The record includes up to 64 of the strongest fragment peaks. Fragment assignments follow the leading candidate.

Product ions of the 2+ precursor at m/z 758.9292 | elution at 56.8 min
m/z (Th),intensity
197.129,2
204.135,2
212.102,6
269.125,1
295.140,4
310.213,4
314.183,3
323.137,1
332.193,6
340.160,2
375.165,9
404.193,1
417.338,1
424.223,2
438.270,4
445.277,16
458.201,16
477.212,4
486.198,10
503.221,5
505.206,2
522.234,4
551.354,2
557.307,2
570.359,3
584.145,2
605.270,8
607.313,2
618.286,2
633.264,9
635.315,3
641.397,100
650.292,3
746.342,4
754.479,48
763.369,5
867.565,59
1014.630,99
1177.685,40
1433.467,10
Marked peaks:
| m/z | ion |
|---|---|
| 197.129 | internal-PV |
| 204.135 | y2+ |
| 212.102 | internal-PN |
| 269.125 | internal-GPN |
| 310.213 | internal-LPV |
| 314.183 | y3-H2O+ |
| 323.137 | b4-NH3+ |
| 332.193 | y3+ |
| 340.160 | b4+ |
| 375.165 | internal-PNY |
| 424.223 | internal-YFI |
| 438.270 | internal-PVIQ |
| 445.277 | y4+ |
| 486.198 | b5-NH3+ |
| 503.221 | b5+ |
| 522.234 | internal-PNYF |
| 633.264 | b6-NH3+ |
| 635.315 | internal-PNYFI |
| 641.397 | y6+ |
| 650.292 | b6+ |
| 746.342 | b7-NH3+ |
| 754.479 | y7+ |
| 763.369 | b7+ |
| 867.565 | y8+ |
| 1014.630 | y9+ |
| 1177.685 | y10+ |
First choice: AGPNYFILPVIQGK
Estimated confidence: 99%
Also possible: n/a
Elemental formula: C73H113N17O18
Calculated monoisotopic mass: 1515.8449 Da
Error: -0.7 ppm
Explained intensity: 88%
Cleavages seen: 8 of 13
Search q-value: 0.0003
Neutral mass: 1515.844 Da
Order not fixed by the main ion series: A1-N4, P9-V10, G13-K14

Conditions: Proteins were cut into peptides with trypsin. Acquisition instrument: Q Exactive.